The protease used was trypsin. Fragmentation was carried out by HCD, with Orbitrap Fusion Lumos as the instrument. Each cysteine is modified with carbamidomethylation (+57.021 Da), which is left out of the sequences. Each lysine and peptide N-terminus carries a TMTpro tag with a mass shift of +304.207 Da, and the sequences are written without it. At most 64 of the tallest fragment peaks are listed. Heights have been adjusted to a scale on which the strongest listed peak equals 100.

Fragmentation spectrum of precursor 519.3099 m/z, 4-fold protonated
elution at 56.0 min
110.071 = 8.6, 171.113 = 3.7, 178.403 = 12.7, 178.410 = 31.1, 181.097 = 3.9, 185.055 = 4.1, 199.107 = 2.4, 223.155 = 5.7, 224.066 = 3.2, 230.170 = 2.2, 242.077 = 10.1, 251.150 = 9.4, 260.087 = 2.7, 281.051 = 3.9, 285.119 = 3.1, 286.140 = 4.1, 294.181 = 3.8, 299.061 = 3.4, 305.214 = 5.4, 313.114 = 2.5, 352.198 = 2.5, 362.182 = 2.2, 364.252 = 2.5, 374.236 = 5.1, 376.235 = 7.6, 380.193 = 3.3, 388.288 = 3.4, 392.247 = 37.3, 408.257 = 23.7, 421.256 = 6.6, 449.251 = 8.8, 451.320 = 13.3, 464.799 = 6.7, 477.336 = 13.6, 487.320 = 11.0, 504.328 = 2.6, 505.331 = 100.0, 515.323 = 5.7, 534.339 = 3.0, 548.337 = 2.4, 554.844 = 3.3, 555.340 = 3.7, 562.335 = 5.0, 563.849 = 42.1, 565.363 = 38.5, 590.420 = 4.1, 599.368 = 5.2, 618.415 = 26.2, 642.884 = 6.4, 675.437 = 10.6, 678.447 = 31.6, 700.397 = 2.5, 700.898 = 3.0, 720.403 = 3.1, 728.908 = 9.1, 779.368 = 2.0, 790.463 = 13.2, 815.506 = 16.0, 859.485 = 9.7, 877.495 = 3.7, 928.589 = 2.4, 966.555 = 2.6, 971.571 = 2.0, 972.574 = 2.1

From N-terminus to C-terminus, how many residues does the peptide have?
The peptide has 14 residues.

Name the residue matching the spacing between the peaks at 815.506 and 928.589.
The interval measures 113.083 and matches leucine or isoleucine (L/I), residue mass 113.084.

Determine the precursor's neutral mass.
By the relation M = (m/z − 1.00728) × 4, M is 2073.210 Da.

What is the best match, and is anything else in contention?
SLLGDSAPTLHLNK [almost certain, 99%]

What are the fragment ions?
b2	505.331
y7++	563.849
y2	565.363
b1	392.247
y3	678.447
b3	618.415
y4++	408.257
y4	815.506
a2	477.336
y1	451.320
b5	790.463
b2-H2O	487.320
b4	675.437
internal-GDS-H2O	242.077
b6-H2O	859.485
internal-LH	251.150
y11++	728.908
internal-PTLH	449.251
Imm-H	110.071
y7+++	376.235
y5++	464.799
y9++	642.884
y6++	515.323
internal-LH-CO	223.155
cleaved tag	305.214
y8++	599.368
internal-PTLHL	562.335
a3	590.420
internal-LGD	286.140
internal-PT-H2O	181.097
internal-LG	171.113
b6	877.495
y7-NH3++	555.340
y7-H2O++	554.844
y10++ M+1	700.898
internal-GDS	260.087
internal-TLH	352.198
y10++	700.397
a1	364.252
internal-PT	199.107
y5	928.589
y2-NH3	548.337

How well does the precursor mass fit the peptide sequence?
The error is +1.2 ppm relative to the theoretical m/z of 519.3093.

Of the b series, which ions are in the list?
b1, b2, b3, b4, b5 and b6.

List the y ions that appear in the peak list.
y1, y2, y3, y4, y5, y6, y7, y8, y9, y10 and y11.

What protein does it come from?
Arf-GAP domain and FG repeat-containing protein 1 (AGFG1, P52594), residues 162 to 175.